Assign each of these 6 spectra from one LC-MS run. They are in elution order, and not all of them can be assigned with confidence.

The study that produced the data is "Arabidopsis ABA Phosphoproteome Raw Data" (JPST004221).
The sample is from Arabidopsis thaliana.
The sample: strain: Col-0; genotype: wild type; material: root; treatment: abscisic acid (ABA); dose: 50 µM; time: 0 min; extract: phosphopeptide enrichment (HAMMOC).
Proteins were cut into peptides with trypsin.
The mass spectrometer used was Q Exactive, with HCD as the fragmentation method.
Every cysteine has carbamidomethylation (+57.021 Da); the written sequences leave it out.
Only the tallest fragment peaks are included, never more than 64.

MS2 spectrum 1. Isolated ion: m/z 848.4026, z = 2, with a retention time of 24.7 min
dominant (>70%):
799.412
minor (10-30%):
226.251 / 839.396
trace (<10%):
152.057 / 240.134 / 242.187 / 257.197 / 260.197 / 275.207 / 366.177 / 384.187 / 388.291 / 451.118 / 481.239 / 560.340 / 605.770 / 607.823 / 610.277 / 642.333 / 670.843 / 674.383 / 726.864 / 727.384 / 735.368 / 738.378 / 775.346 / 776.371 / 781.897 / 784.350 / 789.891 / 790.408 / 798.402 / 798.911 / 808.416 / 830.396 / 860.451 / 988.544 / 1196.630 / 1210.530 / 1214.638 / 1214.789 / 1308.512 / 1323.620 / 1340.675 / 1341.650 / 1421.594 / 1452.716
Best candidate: GSLGS[+79.9663]PEKGENGDLKK
Reliability: 99%
Not ruled out: none
Annotation: 240.134 (b(3)-H2O), 242.187 (LK internal), 257.197 (y(2)-H2O), 275.207 (y(2)), 384.187 (b(5)-H3PO4), 388.291 (y(3)), 481.239 (b(6)-H3PO4), 560.340 (y(5)), 605.770 (b(13)-H3PO4++), 607.823 (y(11)++), 610.277 (b(7)-H3PO4), 642.333 (y(12)-H3PO4++), 670.843 (y(13)-H3PO4++), 674.383 (y(6)), 727.384 (y(14)-H3PO4++), 738.378 (b(8)-H3PO4), 775.346 (b(15)++), 776.371 (y(14)++), 799.412 (p-H3PO4++), 839.396 (p-H2O++), 860.451 (y(8)), 988.544 (y(9)), 1196.630 (y(11)-H2O), 1210.530 (b(13)-H3PO4), 1214.638 (y(11)), 1308.512 (b(13)), 1323.620 (b(14)-H3PO4), 1340.675 (y(13)-H3PO4), 1421.594 (b(14))

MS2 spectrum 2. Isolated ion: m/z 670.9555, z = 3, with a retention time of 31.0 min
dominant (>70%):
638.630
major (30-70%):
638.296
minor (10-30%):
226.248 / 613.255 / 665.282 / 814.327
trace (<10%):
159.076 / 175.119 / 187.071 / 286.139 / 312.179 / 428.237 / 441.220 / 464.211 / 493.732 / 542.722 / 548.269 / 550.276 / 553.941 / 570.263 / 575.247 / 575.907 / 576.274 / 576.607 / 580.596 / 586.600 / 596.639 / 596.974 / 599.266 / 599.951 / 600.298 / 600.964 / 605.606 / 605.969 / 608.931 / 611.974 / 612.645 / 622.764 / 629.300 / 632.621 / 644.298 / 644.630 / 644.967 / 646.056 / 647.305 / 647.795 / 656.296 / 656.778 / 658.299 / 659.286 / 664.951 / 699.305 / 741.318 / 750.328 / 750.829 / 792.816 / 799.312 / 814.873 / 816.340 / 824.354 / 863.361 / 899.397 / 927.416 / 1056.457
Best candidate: DAVKS[+79.9663]DKMEIDEEEHR
Reliability: 99%
Not ruled out: none
Annotation: 159.076 (a(2)), 175.119 (y(1)), 187.071 (b(2)), 286.139 (b(3)), 312.179 (y(2)), 441.220 (y(3)), 464.211 (y(7)++), 493.732 (b(9)-H3PO4++), 542.722 (b(9)++), 550.276 (b(10)-H3PO4++), 570.263 (y(4)), 575.907 (y(13)+++), 599.266 (b(10)++), 608.931 (y(14)+++), 638.296 (p-H3PO4+++), 638.630 (p-H3PO4+++ isotope), 656.778 (b(11)++), 658.299 (y(10)++), 664.951 (p-H2O+++), 665.282 (p-NH3+++), 699.305 (y(5)), 750.328 (y(12)-H3PO4++), 750.829 (y(12)-H3PO4++ isotope), 799.312 (y(12)++), 814.327 (y(6)), 824.354 (b(7)), 863.361 (y(13)++), 927.416 (y(7)), 1056.457 (y(8))

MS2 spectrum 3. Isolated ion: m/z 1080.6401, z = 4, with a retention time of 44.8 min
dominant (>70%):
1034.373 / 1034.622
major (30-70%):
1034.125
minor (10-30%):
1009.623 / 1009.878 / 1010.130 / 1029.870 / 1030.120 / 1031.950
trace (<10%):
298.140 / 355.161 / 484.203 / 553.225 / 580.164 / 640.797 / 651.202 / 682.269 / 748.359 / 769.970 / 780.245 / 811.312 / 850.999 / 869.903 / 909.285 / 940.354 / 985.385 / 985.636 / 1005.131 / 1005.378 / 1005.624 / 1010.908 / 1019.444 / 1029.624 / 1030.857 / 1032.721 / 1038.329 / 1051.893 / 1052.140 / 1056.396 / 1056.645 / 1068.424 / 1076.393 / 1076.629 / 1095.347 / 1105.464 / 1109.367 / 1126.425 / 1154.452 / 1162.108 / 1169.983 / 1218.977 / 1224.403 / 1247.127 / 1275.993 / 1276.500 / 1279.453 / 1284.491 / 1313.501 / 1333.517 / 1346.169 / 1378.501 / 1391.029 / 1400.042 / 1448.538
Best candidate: DAPAES[+79.9663]DAEEEAEDDDNEGDDS[+79.9663]DNESKSEETKEAEETK
Reliability: 85%
Not ruled out: none
Annotation: 355.161 (b(4)), 484.203 (b(5)), 553.225 (b(6)-H3PO4), 640.797 (y(11)++), 651.202 (b(6)), 748.359 (y(13)++), 769.970 (y(20)+++), 850.999 (y(22)+++), 869.903 (y(15)++), 1010.908 (y(17)++), 1019.444 (y(18)-H3PO4++), 1032.721 (y(27)+++), 1034.125 (y(36)++++), 1034.373 (y(36)++++ isotope), 1034.622 (y(36)++++ 2nd isotope), 1068.424 (y(18)++), 1076.393 (p-NH3++++), 1095.347 (b(10)), 1105.464 (y(20)-H3PO4++), 1126.425 (b(11)-H3PO4), 1154.452 (y(20)++), 1169.983 (y(21)-H3PO4++), 1218.977 (y(21)++), 1224.403 (b(11)), 1275.993 (y(22)++), 1276.500 (y(22)++ isotope), 1279.453 (y(33)+++), 1333.517 (y(23)++), 1378.501 (y(36)+++), 1391.029 (y(24)++), 1448.538 (y(25)++)

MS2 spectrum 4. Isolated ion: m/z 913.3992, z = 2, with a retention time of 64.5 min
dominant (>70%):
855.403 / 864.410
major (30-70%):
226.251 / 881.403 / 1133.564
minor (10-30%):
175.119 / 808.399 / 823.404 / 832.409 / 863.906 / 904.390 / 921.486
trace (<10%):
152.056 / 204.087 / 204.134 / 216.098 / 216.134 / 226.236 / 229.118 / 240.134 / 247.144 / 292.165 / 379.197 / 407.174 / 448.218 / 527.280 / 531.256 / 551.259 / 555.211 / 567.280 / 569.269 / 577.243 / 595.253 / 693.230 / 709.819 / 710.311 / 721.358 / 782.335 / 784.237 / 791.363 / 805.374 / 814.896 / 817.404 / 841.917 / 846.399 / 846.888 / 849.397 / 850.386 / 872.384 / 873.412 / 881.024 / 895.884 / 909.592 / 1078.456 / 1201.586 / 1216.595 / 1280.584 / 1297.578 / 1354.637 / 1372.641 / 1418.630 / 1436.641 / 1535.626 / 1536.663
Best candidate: KYSS[+79.9663]M[+15.9949]PDISGLSMSAR
Reliability: 95%
Not ruled out: none
Annotation: 175.119 (y(1)), 292.165 (b(2)), 379.197 (b(3)), 448.218 (b(4)-H3PO4), 551.259 (y(5)), 567.280 (y(11)++), 595.253 (b(5)-H3PO4), 693.230 (b(5)), 721.358 (y(7)), 791.363 (y(8)-NH3), 808.399 (y(8)), 864.410 (p-H3PO4++), 904.390 (p-H2O++), 921.486 (y(9)), 1133.564 (y(11)), 1216.595 (y(12)-CH4SO), 1280.584 (y(12)), 1436.641 (y(14)-H3PO4)

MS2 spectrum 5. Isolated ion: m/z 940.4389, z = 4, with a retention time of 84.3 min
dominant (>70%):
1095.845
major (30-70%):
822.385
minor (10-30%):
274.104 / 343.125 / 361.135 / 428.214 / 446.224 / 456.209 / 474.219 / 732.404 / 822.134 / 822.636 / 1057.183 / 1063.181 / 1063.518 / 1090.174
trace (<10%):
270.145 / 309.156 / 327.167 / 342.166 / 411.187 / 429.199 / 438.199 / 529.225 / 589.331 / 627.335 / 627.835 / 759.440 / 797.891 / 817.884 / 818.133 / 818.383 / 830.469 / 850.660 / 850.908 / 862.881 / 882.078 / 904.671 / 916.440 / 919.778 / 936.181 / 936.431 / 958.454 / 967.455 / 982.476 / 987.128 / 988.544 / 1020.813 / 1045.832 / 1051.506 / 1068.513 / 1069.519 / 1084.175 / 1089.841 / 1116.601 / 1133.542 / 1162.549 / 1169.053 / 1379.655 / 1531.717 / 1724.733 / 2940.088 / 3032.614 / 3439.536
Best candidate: SGESLPQTSDLGNHSNTTTGGSS[+79.9663]PLHQSAAGISLVDR
Reliability: 70%
Not ruled out: SGESLPQTSDLGNHSNTTTGGS[+79.9663]SPLHQSAAGISLVDR (15%)
Annotation (first sequence): 274.104 (b(3)), 309.156 (PQT-H2O internal), 327.167 (PQT internal), 343.125 (b(4)-H2O), 361.135 (b(4)), 446.224 (a(5)), 456.209 (b(5)-H2O), 474.219 (b(5)), 529.225 (PQTSD internal), 589.331 (y(5)), 627.335 (y(12)++), 627.835 (y(12)++ isotope), 732.404 (y(14)++), 759.440 (y(7)), 830.469 (y(8)), 850.908 (y(16)-NH3++), 882.078 (y(26)+++), 916.440 (y(18)++), 919.778 (y(27)+++), 936.181 (p-NH3++++), 936.431 (p-NH3++++ isotope), 958.454 (y(19)-NH3++), 987.128 (y(29)+++), 988.544 (y(10)), 1020.813 (y(30)+++), 1095.845 (y(32)+++), 1116.601 (y(11)), 1133.542 (y(33)+++), 1162.549 (y(34)+++)

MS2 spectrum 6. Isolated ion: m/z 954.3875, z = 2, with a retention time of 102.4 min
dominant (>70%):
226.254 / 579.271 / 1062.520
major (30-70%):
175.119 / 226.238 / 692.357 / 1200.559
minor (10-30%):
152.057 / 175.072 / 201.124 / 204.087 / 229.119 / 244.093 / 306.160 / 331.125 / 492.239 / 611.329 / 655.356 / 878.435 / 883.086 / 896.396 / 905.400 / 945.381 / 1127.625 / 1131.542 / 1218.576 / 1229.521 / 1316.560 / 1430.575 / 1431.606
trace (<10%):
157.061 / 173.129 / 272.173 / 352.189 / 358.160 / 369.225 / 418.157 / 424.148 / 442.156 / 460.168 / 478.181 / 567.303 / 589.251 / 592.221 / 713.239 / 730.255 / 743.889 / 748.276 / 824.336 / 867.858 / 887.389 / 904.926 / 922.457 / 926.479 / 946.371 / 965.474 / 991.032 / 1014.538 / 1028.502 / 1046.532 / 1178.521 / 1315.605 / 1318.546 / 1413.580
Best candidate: SSSSENSS[+79.9663]PSWISWMR
Reliability: 99%
Not ruled out: none
Annotation: 157.061 (b(2)-H2O), 173.129 (IS-CO internal), 175.072 (b(2)), 175.119 (y(1)), 201.124 (IS internal), 244.093 (b(3)-H2O), 306.160 (y(2)), 331.125 (b(4)-H2O), 418.157 (SSEN internal), 460.168 (b(5)-H2O), 478.181 (b(5)), 492.239 (y(3)), 579.271 (y(4)), 592.221 (b(6)), 692.357 (y(5)), 748.276 (b(8)-H3PO4), 878.435 (y(6)), 905.400 (p-H3PO4++), 945.381 (p-H2O++), 965.474 (y(7)), 1062.520 (y(8)), 1131.542 (y(9)-H3PO4), 1218.576 (y(10)-H3PO4), 1229.521 (y(9)), 1316.560 (y(10)), 1318.546 (b(13)-H3PO4), 1413.580 (y(11)-NH3)